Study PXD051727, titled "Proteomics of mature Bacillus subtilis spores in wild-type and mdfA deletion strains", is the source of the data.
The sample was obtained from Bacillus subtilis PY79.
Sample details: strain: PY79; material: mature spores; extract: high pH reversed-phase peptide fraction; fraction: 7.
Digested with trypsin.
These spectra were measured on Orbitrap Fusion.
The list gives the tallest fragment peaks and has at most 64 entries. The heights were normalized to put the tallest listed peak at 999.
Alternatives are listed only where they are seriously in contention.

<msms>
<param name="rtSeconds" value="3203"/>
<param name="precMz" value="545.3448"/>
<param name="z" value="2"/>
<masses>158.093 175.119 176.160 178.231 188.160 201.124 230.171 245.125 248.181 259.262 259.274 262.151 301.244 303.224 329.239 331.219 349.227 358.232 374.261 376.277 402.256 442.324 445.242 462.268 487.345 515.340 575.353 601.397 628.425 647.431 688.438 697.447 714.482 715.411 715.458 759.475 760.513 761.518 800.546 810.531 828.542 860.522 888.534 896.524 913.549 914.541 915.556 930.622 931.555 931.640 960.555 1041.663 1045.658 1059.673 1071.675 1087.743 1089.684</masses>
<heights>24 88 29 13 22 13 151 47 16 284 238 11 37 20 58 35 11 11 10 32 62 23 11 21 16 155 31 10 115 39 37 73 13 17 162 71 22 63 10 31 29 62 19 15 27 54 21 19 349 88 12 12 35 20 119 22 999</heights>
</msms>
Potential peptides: {"(tmt)-TALISLSR": "99%"}
Calculated monoisotopic mass: 1088.6756 Da
Error: -0.6 ppm
Share of listed intensity explained: 55%
Bonds covered: 7 of 7
Protein's organism: Bacillus subtilis
Marked peaks:
y1-NH3	158.093
y1	175.119
intact tag	230.171
y2-NH3	245.125
y2	262.151
a1	303.224
b1	331.219
a2	374.261
b2	402.256
y4-NH3	445.242
y4	462.268
a3	487.345
b3	515.340
y5	575.353
b4	628.425
y6	688.438
b5-H2O	697.447
b5	715.458
y7	759.475
a6	800.546
b6-H2O	810.531
b6	828.542
precursor	1089.684